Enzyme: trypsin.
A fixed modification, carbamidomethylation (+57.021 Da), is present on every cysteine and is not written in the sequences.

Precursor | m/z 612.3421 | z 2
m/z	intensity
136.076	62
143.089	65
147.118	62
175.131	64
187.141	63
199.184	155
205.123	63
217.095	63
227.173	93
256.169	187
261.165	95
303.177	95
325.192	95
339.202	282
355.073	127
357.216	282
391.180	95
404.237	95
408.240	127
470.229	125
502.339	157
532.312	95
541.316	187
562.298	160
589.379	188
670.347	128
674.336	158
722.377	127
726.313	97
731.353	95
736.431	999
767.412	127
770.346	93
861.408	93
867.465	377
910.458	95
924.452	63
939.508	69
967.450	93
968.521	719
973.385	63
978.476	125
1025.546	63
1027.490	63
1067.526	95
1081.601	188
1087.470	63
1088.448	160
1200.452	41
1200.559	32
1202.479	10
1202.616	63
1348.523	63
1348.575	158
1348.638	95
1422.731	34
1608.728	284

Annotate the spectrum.
256.169: b3
339.202: b4-H2O
357.216: b4
502.339: y4
532.312: y9-H2O 2+
541.316: y9 2+
736.431: y6
867.465: y7
968.521: y8
1081.601: y9

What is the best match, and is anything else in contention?
AALTMFSTIIR
P(correct): 99%
Alternatives: none

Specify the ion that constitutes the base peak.
The ion y6 accounts for m/z 736.431: the last 6 residues (FSTIIR), charge 1+.

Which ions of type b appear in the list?
b3 and b4.

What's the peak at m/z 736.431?
The identity of the m/z 736.431 peak is y6: the last 6 residues (FSTIIR), charge 1+.

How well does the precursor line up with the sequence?
That is an error of -3.9 ppm, since the calculated m/z is 612.3445.